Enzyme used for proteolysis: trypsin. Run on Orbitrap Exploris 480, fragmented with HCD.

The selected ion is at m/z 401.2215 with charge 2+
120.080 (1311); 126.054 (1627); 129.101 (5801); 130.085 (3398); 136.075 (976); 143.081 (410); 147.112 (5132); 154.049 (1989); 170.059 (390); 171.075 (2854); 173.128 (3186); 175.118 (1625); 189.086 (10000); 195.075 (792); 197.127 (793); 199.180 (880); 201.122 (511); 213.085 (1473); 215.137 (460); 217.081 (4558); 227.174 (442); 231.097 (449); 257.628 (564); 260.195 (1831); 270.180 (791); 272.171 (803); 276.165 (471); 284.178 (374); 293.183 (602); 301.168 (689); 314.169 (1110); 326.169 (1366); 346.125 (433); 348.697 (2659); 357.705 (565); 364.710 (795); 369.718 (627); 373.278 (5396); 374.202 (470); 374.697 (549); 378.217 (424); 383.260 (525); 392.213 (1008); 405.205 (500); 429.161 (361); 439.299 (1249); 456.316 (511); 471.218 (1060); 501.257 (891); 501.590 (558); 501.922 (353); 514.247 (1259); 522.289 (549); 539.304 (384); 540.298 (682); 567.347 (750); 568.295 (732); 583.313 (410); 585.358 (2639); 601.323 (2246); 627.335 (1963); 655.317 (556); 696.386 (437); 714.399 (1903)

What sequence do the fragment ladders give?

Precursor m/z 401.2215 at 2+ works out to 800.428 Da neutral mass.

y series, C-terminal end first, starting from the mass of water plus a proton (19.018):
y1 147.112: +128.094 = K
y2 260.195: +113.083 = L/I
y3 373.278: +113.083 = L/I
y5 585.358: +212.080 = maybe D + P; order not shown
y6 714.399: +129.041 = E
Delta mass, final y ion to intact peptide (MH+): 87.04 = S

b series, N-terminal end first, starting from the mass of a proton (1.007):
b2 217.081: +216.074 = maybe D + T, or E + S; order not shown
b4 429.161: +212.080 = maybe D + P; order not shown
From: last b ion; to: whole peptide (MH+ - H2O); difference: 354.26 = a gap, left open

That gives SE{212.080}LLK; these steps do not settle the rest. Read L as L or I.

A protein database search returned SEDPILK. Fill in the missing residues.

212.080 Da is DP, whose residues add up to 212.080.
Total: 800.428 Da calculated, 800.428 Da from the precursor.

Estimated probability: 0.90
Marked peaks: [(129.10, "y1-18"), (130.09, "y1-17"), (147.11, "y1"), (189.09, "a2"), (199.18, "internal IL-28"), (213.09, "internal DP"), (217.08, "b2"), (227.17, "internal IL"), (260.20, "y2"), (284.18, "y5-18^2"), (293.18, "y5^2"), (326.17, "internal DPI"), (348.70, "y6-18^2"), (357.71, "y6^2"), (373.28, "y3"), (392.21, "p-18^2"), (429.16, "b4"), (567.35, "y5-18"), (585.36, "y5"), (696.39, "y6-18"), (714.40, "y6")]